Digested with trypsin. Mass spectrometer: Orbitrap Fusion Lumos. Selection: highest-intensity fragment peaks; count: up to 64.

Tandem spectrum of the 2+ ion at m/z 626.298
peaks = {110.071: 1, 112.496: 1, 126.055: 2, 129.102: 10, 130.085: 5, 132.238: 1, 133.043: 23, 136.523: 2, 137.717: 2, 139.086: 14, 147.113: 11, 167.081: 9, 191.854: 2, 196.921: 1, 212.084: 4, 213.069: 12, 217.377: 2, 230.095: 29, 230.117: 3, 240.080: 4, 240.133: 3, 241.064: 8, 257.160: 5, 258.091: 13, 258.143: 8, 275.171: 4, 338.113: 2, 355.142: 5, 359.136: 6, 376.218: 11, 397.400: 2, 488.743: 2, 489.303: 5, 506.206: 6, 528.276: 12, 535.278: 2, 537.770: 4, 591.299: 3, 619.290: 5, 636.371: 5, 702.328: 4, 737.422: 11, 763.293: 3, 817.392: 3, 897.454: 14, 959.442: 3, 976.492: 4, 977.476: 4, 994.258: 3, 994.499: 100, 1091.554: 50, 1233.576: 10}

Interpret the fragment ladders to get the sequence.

The precursor ion (m/z 626.298, charge 2+) has a neutral mass of 1250.581 Da.

Reading the y ions from the C-terminus, with water plus a proton (19.018) as the start:
y1 147.113: +128.095 = K
y2 275.171: +128.058 = Q
y3 376.218: +101.047 = T
y4 489.303: +113.085 = L/I
y5 636.371: +147.068 = F
y6 737.422: +101.051 = T
y7 897.454: +160.032 = C(+57.02)
y8 994.499: +97.045 = P
y9 1091.554: +97.055 = P
How far from the last y ion to MH+? 160.03 = C(+57.02)

The b ladder begins at 1.007 (a proton) and is read from the N-terminus:
b2 258.091: +257.084 = a gap that fits C(+57.02) + P, or E + Q (order open)
b3 355.142: +97.051 = P
b 763.293: +408.151 = a stretch that the mass alone does not identify

Answer: the peptide is C(cam)PPC(cam)TFLTQK, with calculated mass 1250.579 Da. Telling L from I takes more than these masses.

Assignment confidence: secure, 99%
Fragment matches: y8 = 994.499 | y9 = 1091.554 | a2 = 230.095 | a1 = 133.043 | y7 = 897.454 | b2 = 258.091 | y3 = 376.218 | y1 = 147.113 | y6 = 737.422 | y1-H2O = 129.102 | y2-NH3 = 258.143 | int. PC(cam)T = 359.136 | int. PC(cam)TF = 506.206 | y2-H2O = 257.160 | y5 = 636.371 | int. PC(cam)TFL = 619.290 | y1-NH3 = 130.085 | y4 = 489.303 | b3 = 355.142 | y8-NH3 = 977.476 | y2 = 275.171 | b2-H2O = 240.080 | y8-H2O = 976.492 | y9-NH3^2+ = 537.770 | b6 = 763.293